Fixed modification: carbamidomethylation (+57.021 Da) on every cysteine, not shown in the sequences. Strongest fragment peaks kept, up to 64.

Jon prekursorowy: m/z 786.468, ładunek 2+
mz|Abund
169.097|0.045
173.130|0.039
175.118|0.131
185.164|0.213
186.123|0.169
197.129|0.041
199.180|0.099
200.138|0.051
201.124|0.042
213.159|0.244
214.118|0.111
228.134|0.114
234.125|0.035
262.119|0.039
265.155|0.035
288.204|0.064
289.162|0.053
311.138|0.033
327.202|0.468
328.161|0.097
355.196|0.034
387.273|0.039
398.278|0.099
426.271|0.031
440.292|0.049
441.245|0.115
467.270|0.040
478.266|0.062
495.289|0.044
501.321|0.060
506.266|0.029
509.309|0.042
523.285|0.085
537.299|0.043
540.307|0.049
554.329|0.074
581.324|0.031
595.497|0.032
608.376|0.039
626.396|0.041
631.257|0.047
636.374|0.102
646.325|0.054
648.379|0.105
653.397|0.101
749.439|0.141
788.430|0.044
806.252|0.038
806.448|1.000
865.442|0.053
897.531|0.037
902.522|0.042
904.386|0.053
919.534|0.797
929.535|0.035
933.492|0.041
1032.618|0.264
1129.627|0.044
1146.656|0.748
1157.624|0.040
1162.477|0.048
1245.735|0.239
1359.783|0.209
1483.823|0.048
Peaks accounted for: 175.118: y1 +R; 288.204: y2 +I; 387.273: y3 +V; 501.321: y4 +N; 648.379: y5 +F; 749.439: y6 +T; 806.448: y7 +G; 919.534: y8 +L; 1032.618: y9 +L; 1146.656: y10 +N; 1245.735: y11 +V; 1359.783: y12 +N; 213.159: b2 +VL; 327.202: b3 +N; 426.271: b4 +V; 540.307: b5 +N; 653.397: b6 +L; 788.430: y7-H2O; 902.522: y8-NH3; 1129.627: y10-NH3; 523.285: b5-NH3; 636.374: b6-NH3; 185.164: a2; 398.278: a4; 186.123: internal NV-CO; 200.138: internal LN-CO; 214.118: internal NV; 228.134: internal LN; 234.125: internal FN-CO; 262.119: internal FN; 328.161: internal NVN; 441.245: internal LNVN
Match: VLNVNLLGTFNVIR
Confidence: very strong
Formula: C72H122N20O19; Matched intensity: 81%; Bonds covered: 12 of 13; Order taken from the database: V1-L2

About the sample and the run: The sample derives from Cricetulus griseus. Experimental condition: strain: CHO-K1 (monoclonal antibody producing); material: cells; medium: SFM-II; treatment: temperature shift to 31 °C. Peptides were produced with trypsin as the protease. The fragmentation method was HCD, and the measurements were made on Orbitrap Eclipse.